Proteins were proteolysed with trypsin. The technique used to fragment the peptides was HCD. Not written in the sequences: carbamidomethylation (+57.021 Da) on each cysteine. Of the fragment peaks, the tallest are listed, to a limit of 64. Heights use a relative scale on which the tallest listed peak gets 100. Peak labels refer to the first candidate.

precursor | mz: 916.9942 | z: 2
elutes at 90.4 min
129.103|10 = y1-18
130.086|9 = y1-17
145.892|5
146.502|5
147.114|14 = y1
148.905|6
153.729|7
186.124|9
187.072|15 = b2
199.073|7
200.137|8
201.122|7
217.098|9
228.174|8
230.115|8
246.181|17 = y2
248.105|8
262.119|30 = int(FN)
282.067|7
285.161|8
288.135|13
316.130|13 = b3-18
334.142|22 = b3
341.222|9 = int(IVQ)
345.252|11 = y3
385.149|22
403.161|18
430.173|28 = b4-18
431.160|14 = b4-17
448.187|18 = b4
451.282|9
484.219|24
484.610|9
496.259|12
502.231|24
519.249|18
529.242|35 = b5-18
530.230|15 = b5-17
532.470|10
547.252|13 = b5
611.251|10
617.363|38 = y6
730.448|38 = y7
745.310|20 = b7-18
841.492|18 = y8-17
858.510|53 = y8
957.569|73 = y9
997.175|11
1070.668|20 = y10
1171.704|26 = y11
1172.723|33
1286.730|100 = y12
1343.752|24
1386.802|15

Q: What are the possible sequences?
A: EGFNVDTIVQLANSVVK (secure, 99%)

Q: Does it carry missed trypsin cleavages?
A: No missed sites.

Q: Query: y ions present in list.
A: y1, y2, y3, y6, y7, y8, y9, y10, y11 and y12.

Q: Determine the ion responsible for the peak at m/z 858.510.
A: The ion y8 gives the peak at m/z 858.510; it corresponds to the last 8 residues (QLANSVVK), charge 1+.